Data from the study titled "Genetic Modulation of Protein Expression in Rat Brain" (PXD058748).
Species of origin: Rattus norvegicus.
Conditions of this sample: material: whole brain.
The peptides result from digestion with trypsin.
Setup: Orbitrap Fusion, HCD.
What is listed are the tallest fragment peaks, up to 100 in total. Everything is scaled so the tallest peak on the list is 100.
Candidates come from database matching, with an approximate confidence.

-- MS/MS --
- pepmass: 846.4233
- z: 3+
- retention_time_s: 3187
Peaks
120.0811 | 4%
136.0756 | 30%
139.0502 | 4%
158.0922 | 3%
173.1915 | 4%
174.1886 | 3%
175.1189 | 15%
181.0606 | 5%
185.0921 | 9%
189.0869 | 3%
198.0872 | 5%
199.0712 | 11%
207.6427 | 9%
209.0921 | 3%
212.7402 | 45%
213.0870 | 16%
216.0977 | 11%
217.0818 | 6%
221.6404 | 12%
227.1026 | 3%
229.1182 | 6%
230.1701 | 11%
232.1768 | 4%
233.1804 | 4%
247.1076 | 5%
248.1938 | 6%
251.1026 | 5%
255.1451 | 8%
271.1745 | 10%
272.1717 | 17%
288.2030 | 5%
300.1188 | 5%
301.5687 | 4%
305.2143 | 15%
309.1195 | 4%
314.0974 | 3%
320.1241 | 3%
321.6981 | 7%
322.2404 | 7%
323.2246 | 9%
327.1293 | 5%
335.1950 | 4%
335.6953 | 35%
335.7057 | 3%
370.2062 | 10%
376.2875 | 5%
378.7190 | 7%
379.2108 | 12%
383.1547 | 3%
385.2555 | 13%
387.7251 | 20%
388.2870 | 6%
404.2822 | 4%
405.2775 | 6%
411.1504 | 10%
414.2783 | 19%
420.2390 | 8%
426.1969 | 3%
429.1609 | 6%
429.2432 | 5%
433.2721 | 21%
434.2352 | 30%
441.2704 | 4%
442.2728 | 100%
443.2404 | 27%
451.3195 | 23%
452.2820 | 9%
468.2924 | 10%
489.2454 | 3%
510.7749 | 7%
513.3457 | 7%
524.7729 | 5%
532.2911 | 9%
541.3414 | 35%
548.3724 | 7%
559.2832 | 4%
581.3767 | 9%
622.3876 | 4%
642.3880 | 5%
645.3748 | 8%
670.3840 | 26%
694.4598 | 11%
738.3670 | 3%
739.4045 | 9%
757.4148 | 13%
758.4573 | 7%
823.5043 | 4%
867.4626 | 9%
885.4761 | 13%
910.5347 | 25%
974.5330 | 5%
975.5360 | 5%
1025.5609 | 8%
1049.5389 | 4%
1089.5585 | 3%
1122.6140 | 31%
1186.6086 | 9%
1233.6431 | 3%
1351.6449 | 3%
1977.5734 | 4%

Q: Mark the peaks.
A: y(1) at 175.1189, y(2) at 272.1717, y(3) at 385.2555, y(4) at 532.2911, y(5) at 645.3748, y(6) at 758.4573, y(8) at 974.5330, y(9) at 1089.5585, y(10) at 1186.6086, b(1) at 442.2728, b(1)^2 at 221.6404, b(2) at 541.3414, b(2)^2 at 271.1745, b(3) at 670.3840, b(3)^2 at 335.6953, b(4) at 757.4148, b(4)^2 at 379.2108, b(5) at 885.4761, b(5)^2 at 443.2404, b(6)^2 at 524.7729, b(9) at 1351.6449, y(1)-17 at 158.0922, y(2)-17 at 255.1451, y(4)-64 at 468.2924, y(5)-64 at 581.3767, y(6)-64 at 694.4598, y(7)-64 at 823.5043, y(8)-64 at 910.5347, y(9)-64 at 1025.5609, y(10)-64 at 1122.6140, b(4)-18 at 739.4045, b(4)-18^2 at 370.2062, b(5)-18 at 867.4626, b(5)-18^2 at 434.2352, b(7)-18^2 at 559.2832, a(1) at 414.2783, a(2) at 513.3457, a(3) at 642.3880, PD-28 internal at 185.0921, ES-28 internal at 189.0869, SQ-18 internal at 198.0872, ES-18 internal at 199.0712, EP-18 internal at 209.0921, PD internal at 213.0870, SQ internal at 216.0977, ES internal at 217.0818, EP internal at 227.1026, VE internal at 229.1182, YS internal at 251.1026, PDS internal at 300.1188, SEPD internal at 429.1609, imm(Y) at 136.0756, cleaved tag at 305.2143, y(8) isotope at 975.5360

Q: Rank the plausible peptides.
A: (+304.21)-HVESQYSSEPDSELLM(+15.99)LPR
Estimated confidence: 99%
Also possible: -

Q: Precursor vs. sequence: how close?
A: Theoretical m/z = 846.4219, thus error = +1.6 ppm.

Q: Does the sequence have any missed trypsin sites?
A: Zero.